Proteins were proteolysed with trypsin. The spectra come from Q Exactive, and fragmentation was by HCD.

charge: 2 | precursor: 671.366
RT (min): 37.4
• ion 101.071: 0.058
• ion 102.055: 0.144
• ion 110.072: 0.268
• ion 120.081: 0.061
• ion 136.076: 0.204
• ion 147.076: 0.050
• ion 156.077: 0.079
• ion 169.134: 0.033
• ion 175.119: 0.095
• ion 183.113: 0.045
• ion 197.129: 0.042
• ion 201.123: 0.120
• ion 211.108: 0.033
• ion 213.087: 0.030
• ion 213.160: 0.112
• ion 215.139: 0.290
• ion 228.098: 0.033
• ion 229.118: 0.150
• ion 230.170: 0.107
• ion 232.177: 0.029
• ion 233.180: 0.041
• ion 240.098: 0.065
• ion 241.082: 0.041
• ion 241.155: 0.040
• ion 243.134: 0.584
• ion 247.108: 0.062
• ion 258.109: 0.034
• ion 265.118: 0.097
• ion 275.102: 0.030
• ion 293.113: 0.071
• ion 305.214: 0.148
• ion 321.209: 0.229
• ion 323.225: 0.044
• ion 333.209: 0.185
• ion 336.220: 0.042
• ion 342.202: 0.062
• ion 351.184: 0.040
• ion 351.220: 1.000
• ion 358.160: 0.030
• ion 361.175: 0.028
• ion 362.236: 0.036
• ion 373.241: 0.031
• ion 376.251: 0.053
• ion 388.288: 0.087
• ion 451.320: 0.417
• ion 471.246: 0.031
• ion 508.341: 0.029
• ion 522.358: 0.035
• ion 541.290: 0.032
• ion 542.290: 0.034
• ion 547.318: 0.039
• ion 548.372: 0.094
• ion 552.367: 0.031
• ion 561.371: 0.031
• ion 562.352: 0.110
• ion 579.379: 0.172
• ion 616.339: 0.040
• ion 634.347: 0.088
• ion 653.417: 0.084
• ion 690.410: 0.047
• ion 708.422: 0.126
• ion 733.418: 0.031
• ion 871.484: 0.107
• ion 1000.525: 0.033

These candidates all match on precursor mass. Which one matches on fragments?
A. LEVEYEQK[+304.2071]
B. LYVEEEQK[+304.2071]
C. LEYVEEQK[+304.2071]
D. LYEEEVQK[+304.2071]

Selected: A, LEVEYEQK[+304.2071]. b and y ions matched in the spectrum: 8 for A, 3 for B, 4 for C and 2 for D.

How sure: 99%
Peak annotations: 243.134 [b2]; 451.320 [y1]; 215.139 [a2]; 136.076 [imm Y]; 579.379 [y2]; 305.214 [intact tag]; 102.055 [imm E]; 708.422 [y3]; 562.352 [y2-NH3]; 871.484 [y4]; 342.202 [b3]; 101.071 [imm Q]; 690.410 [y3-H2O]; 1000.525 [y5]; 471.246 [b4]; 561.371 [y2-H2O]; 358.160 [int(EVE)]